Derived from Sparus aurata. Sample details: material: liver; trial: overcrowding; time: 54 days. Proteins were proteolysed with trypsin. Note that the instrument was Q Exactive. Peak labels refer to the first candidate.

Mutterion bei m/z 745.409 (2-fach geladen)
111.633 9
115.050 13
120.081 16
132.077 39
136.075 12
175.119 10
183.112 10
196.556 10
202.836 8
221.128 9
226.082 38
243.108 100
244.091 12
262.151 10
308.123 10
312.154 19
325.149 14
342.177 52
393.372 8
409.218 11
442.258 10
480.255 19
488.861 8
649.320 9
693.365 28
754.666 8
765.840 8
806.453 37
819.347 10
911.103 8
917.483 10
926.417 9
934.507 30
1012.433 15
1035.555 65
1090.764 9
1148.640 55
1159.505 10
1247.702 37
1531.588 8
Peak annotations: 175.119 [y1] | 262.151 [y2] | 409.218 [y3] | 480.255 [y4] | 693.365 [y6] | 806.453 [y7] | 934.507 [y8] | 1035.555 [y9] | 1148.640 [y10] | 1247.702 [y11] | 243.108 [b2] | 342.177 [b3] | 917.483 [y8-NH3] | 226.082 [b2-NH3] | 325.149 [b3-NH3] | 120.081 [imm F]
Match: NQVLTQLNVAFSR
How sure: 0.99
Alternative assignments: nothing close
Modified residues: none | Matched intensity: 66% | Cleavages seen: 10 of 12 | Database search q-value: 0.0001 | Source protein: NADPH--cytochrome P450 reductase (POR, A0A671WTI9) | Measured neutral mass: 1488.803 Da